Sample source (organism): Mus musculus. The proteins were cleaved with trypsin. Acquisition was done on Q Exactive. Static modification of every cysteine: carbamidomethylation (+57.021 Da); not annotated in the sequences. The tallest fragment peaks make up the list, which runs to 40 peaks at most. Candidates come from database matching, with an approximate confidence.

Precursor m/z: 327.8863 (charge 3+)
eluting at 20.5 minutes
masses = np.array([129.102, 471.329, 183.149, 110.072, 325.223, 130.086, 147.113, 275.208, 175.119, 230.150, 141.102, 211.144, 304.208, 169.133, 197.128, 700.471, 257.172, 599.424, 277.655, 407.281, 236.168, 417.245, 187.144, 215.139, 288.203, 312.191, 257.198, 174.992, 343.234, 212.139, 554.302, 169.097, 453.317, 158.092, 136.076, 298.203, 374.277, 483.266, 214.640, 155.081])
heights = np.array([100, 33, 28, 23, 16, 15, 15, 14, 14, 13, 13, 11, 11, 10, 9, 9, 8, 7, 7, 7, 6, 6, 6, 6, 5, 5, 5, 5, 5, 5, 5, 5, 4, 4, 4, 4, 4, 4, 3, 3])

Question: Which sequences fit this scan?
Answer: APLTKPVKK
P(correct): 99%

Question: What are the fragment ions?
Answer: {"129.102": "y1-H2O", "130.086": "y1-NH3", "141.102": "a2", "147.113": "y1", "169.097": "b2", "236.168": "y4 2+", "257.198": "y2-H2O", "275.208": "y2", "304.208": "y8 3+", "312.191": "internal PLT", "325.223": "internal KPV", "343.234": "internal LTK", "374.277": "y3", "407.281": "y7 2+", "453.317": "y4-H2O", "471.329": "y4", "599.424": "y5", "700.471": "y6"}